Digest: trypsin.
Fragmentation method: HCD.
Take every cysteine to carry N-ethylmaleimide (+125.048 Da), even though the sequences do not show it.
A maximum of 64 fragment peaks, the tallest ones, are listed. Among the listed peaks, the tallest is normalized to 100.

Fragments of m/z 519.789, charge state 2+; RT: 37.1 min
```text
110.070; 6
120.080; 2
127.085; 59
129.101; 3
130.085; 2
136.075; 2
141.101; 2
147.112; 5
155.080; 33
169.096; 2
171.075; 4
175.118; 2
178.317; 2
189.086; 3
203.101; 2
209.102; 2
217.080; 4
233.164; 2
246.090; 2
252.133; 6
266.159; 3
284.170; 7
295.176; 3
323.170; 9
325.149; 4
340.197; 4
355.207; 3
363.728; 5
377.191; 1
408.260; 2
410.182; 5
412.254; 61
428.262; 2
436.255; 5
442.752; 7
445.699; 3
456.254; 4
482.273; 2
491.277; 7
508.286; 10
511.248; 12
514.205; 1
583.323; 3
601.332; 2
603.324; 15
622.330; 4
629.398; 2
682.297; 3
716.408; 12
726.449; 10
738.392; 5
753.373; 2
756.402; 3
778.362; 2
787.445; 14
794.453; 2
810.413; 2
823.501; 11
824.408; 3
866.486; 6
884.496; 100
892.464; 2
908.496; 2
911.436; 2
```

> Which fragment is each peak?
* 147.112 = y1 +K
* 284.170 = y2 +H
* 355.207 = y3 +A
* 456.254 = y4 +T
* 603.324 = y5 +F
* 716.408 = y6 +I
* 787.445 = y7 +A
* 884.496 = y8 +P
* 442.752 = y8²⁺
* 491.277 = y9²⁺ +P
* 155.080 = b2 +GP
* 252.133 = b3 +P
* 323.170 = b4 +A
* 436.255 = b5 +I
* 583.323 = b6 +F
* 892.464 = b9 +TAH
* 129.101 = y1-H2O
* 130.085 = y1-NH3
* 266.159 = y2-H2O
* 866.486 = y8-H2O
* 482.273 = y9-H2O²⁺
* 127.085 = a2
* 295.176 = a4
* 408.260 = a5
* 141.101 = PA-CO internal
* 169.096 = PA internal
* 209.102 = AH internal
* 601.332 = PAIFTA internal
* 110.070 = imm H
* 120.080 = imm F

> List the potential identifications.
GPPAIFTAHK
Confidence: 99%

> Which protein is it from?
Protein kinase domain-containing protein (FGENESH: predicted gene_14.36, A0A0K3CQ70, Rhodotorula toruloides), residues 1283 to 1292; the same sequence is also encoded elsewhere (other genes: 1).